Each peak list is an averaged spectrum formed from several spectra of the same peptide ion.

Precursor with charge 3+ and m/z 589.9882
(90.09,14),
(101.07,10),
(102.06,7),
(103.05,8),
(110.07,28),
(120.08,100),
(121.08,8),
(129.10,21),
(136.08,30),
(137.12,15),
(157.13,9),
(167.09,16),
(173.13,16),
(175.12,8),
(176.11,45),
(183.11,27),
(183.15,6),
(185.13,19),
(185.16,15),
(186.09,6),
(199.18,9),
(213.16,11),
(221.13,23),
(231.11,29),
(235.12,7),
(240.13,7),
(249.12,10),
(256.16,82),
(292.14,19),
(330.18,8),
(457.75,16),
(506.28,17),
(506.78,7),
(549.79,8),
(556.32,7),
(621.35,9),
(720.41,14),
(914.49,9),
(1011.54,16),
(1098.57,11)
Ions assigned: 249.12 b2 +FT, 330.18 b3-H2O, 556.32 b5-H2O, 221.13 a2, 231.11 b2-H2O or b4²⁺, 120.08 immonium F
Match: FTVLISPH(+57.02)VNK(+57.02)DAR(+57.02)
Posterior probability: 0.50
Other contenders: FTVLISPH(+57.02)VNKD(+57.02)AR(+57.02) (0.10)
Localization is not certain.

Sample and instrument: The specimen is from Escherichia coli. Ions fragmented via HCD. The fragment scans are low resolution (about ±0.5 m/z).